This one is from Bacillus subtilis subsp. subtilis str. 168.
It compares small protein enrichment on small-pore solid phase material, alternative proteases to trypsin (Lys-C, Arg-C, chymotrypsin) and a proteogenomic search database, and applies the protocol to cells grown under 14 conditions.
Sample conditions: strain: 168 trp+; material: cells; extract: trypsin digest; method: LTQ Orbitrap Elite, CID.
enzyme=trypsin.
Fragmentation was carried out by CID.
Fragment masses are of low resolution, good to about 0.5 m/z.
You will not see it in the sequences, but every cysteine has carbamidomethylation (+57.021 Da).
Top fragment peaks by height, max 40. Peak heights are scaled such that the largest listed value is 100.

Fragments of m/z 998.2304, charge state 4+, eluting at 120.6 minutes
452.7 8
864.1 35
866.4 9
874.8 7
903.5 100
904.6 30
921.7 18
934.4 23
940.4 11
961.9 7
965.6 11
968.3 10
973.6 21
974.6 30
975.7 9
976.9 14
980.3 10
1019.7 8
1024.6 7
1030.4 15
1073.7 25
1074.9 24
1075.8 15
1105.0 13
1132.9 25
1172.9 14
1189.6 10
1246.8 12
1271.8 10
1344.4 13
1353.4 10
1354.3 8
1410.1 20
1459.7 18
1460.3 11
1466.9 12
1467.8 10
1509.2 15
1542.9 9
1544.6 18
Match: DSQDHAIVVCNMENIDPVGIHTGDSIVVAPSQTLSDR
Confidence: probable, 90%
Modified residues: only the fixed ones
Molecular formula: C166H269N49O61S2
Calculated monoisotopic mass: 3988.8895 Da
Error: +0.8 ppm
Explained intensity: 73%
Bond coverage: 12 of 36
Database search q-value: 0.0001
Organism: Bacillus subtilis
Order not shown by the fragments: D1-V8, C10-N14, P17-V18, G19-I20, H21-S25, P30-R37
Fragment matches:
y8: 903.5
y8++: 452.7
y9: 974.6
y10: 1073.7
y11: 1172.9
y19++: 976.9
y22++: 1132.9
y23++: 1189.6
b8: 866.4
b9: 965.6
b15++: 864.1
b16++: 921.7
b18++: 1019.7
b20++: 1105.0
b25++: 1353.4
b26++: 1410.1
b27++: 1459.7
b27+++: 973.6
b28++: 1509.2
b29++: 1544.6
y19-H2O++: 968.3
b25-H2O++: 1344.4
b26+++ or y18-NH3++: 940.4
y8 13C: 904.6
y9 13C: 975.7